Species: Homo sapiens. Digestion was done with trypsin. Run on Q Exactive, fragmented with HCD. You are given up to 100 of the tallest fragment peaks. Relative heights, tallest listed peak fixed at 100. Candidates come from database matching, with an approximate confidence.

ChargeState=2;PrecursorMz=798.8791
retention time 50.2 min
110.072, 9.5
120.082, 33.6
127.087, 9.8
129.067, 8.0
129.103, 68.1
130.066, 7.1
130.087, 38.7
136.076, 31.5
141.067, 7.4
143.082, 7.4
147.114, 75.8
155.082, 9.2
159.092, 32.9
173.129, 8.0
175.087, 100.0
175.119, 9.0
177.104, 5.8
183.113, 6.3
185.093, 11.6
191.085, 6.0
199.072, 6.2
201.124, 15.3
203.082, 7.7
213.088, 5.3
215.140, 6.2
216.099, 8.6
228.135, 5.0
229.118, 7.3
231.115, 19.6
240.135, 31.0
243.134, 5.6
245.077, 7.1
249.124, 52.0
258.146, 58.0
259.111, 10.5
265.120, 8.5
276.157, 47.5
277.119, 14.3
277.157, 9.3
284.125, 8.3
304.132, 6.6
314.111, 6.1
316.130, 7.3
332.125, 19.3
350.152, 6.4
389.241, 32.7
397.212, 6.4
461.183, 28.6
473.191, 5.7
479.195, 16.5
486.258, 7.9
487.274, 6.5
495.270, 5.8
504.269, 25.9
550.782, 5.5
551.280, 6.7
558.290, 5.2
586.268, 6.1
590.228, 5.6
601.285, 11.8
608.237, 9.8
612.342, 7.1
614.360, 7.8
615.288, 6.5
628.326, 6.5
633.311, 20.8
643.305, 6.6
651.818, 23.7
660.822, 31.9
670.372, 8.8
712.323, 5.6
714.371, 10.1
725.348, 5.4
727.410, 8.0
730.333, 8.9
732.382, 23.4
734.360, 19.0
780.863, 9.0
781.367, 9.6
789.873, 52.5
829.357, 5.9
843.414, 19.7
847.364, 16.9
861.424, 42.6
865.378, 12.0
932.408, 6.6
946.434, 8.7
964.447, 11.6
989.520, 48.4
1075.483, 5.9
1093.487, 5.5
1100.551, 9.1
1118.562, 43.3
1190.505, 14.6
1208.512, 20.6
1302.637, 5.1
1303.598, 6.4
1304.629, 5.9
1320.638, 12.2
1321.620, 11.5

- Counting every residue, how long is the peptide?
  It has 12 residues.

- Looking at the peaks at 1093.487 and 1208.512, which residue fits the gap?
  Difference 115.025, in line with aspartate (D) (residue mass 115.027).

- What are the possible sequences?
  EFW(ox)EKEVEDIEK (confidence 90%)

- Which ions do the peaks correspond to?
  120.082 -> imm. F, 129.103 -> y1-18, 130.087 -> y1-17, 147.114 -> y1, 159.092 -> imm. W, 201.124 -> int. EV-28, 215.140 -> int. IE-28, 229.118 -> int. EV, 243.134 -> int. IE, 245.077 -> int. ED, 249.124 -> a2, 258.146 -> y2-18, 259.111 -> b2-18, 276.157 -> y2, 277.119 -> b2, 304.132 -> int. W(ox)E-28, 332.125 -> int. W(ox)E, 350.152 -> int. FW(ox), 389.241 -> y3, 461.183 -> b3-18, 473.191 -> int. EVED, 479.195 -> b3, 486.258 -> y4-18, 504.269 -> y4, 550.782 -> y9-18^2, 551.280 -> y9-18^2 isotope, 590.228 -> b4-18, 608.237 -> b4, 633.311 -> y5, 651.818 -> y10-18^2, 660.822 -> y10^2, 714.371 -> y6-18, 725.348 -> y11-18^2, 732.382 -> y6, 734.360 -> y11^2, 789.873 -> parent-18^2, 843.414 -> y7-18, 847.364 -> b6-18, 861.424 -> y7, 865.378 -> b6, 946.434 -> b7-18, 964.447 -> b7, 989.520 -> y8, 1075.483 -> b8-18, 1093.487 -> b8, 1100.551 -> y9-18, 1118.562 -> y9, 1190.505 -> b9-18, 1208.512 -> b9, 1302.637 -> y10-18, 1303.598 -> b10-18, 1320.638 -> y10

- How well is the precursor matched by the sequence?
  The calculated value is m/z 798.8750, and the resulting error is +5.1 ppm.

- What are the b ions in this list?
  b2, b3, b4, b6, b7, b8 and b9.